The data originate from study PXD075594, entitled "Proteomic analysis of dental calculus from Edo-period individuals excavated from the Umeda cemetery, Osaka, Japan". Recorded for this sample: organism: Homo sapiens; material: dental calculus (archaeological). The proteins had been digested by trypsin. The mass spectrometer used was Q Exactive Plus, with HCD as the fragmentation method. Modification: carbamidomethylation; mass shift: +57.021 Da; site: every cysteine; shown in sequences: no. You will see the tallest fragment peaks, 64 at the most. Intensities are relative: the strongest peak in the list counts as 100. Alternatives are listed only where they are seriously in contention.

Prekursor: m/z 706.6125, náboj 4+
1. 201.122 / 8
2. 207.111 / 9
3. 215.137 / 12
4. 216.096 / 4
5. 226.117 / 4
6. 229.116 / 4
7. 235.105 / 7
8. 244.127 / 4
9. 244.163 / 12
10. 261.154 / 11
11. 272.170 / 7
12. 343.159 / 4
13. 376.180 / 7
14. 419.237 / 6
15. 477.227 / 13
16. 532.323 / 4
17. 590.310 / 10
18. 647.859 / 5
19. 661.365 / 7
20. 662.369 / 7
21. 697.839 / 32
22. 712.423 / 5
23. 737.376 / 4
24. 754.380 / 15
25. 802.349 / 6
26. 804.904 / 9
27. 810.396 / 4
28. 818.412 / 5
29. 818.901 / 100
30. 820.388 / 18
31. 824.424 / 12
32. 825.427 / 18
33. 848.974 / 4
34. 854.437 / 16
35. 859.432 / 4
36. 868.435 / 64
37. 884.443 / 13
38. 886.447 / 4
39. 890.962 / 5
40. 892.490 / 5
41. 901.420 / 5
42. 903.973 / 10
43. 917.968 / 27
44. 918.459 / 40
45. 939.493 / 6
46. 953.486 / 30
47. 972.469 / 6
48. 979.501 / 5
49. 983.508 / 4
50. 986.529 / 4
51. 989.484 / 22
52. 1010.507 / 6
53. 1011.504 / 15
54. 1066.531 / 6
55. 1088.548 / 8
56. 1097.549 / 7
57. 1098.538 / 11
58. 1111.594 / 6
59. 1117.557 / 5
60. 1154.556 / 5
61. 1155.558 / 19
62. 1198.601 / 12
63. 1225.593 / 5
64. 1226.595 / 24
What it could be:
1) NFFRALTERGSDIEVVAVNDLTDNK - good
PTMs: none; Elemental formula: C122H195N35O42; Calculated mass: 2822.4199 Da; Share of listed intensity explained: 51%; Bonds covered: 11 of 24; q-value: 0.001; Precursor neutral mass: 2822.421 Da
Ions assigned: {"201.122": "internal-DI-CO", "215.137": "internal-LT", "229.116": "internal-DI", "244.127": "y2-NH3", "261.154": "y2", "343.159": "internal-NDL", "376.180": "y3", "477.227": "y4", "590.310": "y5", "697.839": "b12^2", "754.380": "b13^2", "802.349": "y7-NH3", "818.901": "b14^2", "859.432": "b15-H2O^2", "868.435": "b15^2", "901.420": "y8-NH3", "917.968": "b16^2", "953.486": "b17^2", "979.501": "b8", "989.484": "y9", "1088.548": "y10", "1117.557": "b20^2"}